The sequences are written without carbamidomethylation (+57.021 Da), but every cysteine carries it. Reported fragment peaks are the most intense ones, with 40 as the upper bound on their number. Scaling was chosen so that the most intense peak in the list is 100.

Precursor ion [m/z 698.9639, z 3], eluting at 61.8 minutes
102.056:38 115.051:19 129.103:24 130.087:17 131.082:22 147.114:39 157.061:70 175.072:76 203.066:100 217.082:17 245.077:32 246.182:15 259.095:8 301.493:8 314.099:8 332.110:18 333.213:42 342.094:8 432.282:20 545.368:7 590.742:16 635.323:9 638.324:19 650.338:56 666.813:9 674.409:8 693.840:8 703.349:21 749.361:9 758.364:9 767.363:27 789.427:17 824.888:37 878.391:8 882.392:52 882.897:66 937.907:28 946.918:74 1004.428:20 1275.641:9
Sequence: SDEDDEEEDNKDEIVSVK
Conf.: confident, 99%
Competing matches: none found
Modified residues: none; Precursor error: -2.9 ppm; Source protein: Chromo-helicase-DNA-binding on the Z chromosome protein (CHD-Z, O42142); Protein positions: 1361-1378
Fragment assignments: 147.114: y1 +K; 246.182: y2 +V; 333.213: y3 +S; 432.282: y4 +V; 545.368: y5 +I; 674.409: y6 +E; 789.427: y7 +D; 1275.641: y11; 638.324: y11++; 767.363: y13++ +EE; 824.888: y14++ +D; 882.392: y15++ +D; 946.918: y16++ +E; 1004.428: y17++ +D; 203.066: b2 +SD; 332.110: b3 +E; 129.103: y1-H2O; 130.087: y1-NH3; 693.840: y12-H2O++; 758.364: y13-H2O++; 937.907: y16-H2O++; 314.099: b3-H2O; 175.072: a2; 217.082: int(DE-CO); 245.077: int(DE); 259.095: int(EE); 102.056: immonium E; 882.897: y15++ isotope

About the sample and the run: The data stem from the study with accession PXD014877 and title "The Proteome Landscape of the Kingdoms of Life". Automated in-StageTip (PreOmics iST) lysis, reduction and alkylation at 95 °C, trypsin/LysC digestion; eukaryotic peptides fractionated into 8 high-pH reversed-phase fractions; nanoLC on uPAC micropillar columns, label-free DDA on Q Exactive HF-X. Recorded for this sample: organism: Gallus gallus; fraction: high-pH fraction 7. The digest was prepared with trypsin. The fragments were produced by HCD.